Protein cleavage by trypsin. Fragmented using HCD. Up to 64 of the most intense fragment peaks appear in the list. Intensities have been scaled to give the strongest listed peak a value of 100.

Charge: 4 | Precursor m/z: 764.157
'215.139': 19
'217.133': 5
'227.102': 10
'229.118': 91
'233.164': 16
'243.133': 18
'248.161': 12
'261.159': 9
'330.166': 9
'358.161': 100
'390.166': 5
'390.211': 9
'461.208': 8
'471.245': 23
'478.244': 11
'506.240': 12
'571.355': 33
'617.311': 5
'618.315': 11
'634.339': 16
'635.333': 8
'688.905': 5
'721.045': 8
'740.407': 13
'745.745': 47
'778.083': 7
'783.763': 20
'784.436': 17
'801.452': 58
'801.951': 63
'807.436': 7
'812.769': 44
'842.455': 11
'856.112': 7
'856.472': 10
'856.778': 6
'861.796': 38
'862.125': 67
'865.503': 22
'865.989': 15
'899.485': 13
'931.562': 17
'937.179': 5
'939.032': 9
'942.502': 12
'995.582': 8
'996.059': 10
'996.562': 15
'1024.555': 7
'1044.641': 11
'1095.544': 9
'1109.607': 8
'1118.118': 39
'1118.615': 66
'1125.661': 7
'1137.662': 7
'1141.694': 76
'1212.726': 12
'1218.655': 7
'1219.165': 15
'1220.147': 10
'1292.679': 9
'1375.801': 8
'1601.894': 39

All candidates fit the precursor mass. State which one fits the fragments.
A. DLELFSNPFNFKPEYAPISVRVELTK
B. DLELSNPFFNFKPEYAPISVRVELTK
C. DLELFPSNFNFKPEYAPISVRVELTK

Chosen: A (DLELFSNPFNFKPEYAPISVRVELTK). Matched b and y ions: 24 for A, 18 for B and 21 for C.

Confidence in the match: confident, 99%
Identified fragments:
248.161	y2
931.562	y8
1044.641	y9
1141.694	y10
571.355	y10²⁺
1212.726	y11
1375.801	y12
1601.894	y14
801.452	y14²⁺
865.503	y15²⁺
939.032	y16²⁺
996.059	y17²⁺
1118.118	y19²⁺
745.745	y19³⁺
783.763	y20³⁺
1218.655	y21²⁺
812.769	y21³⁺
861.796	y22³⁺
899.485	y23³⁺
942.502	y24³⁺
229.118	b2
358.161	b3
471.245	b4
618.315	b5
1109.607	y19-NH3²⁺
330.166	a3
215.139	int LT
227.102	int PE
233.164	int LF-CO
243.133	int LE
261.159	int LF
390.166	int PEY
390.211	int NFK
461.208	int PEYA
506.240	int PFNF
634.339	int PFNFK
801.951	y14²⁺ M+1
862.125	y22³⁺ M+1
996.562	y17²⁺ M+1
1118.615	y19²⁺ M+1
1219.165	y21²⁺ M+1